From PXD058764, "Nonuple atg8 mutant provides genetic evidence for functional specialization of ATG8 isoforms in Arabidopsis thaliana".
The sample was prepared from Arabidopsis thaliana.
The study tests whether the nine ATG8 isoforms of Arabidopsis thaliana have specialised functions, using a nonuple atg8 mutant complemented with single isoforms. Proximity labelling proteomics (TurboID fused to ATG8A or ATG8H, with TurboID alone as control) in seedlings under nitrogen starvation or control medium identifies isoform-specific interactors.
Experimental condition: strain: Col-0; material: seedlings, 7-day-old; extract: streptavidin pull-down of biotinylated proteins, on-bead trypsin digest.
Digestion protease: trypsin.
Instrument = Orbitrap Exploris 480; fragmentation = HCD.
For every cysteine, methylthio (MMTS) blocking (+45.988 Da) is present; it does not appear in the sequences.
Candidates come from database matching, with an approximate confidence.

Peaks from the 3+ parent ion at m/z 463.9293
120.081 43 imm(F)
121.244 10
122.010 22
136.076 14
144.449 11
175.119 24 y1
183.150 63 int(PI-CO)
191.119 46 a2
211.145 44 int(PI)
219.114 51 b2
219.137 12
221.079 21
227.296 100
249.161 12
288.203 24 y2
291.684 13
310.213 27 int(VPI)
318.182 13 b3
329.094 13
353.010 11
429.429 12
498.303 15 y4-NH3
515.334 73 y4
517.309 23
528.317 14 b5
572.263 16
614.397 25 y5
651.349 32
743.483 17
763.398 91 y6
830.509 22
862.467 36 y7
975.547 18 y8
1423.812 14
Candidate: AFVPIVCVNLLR
Estimated confidence: almost certain
Modifications: only the fixed ones | Error: -0.8 ppm | Explained intensity: 62% | Backbone bonds with an ion: 9 of 11 | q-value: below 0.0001 | Precursor neutral mass: 1388.766 Da | Stretches of unproven order: A1-F2, N9-L10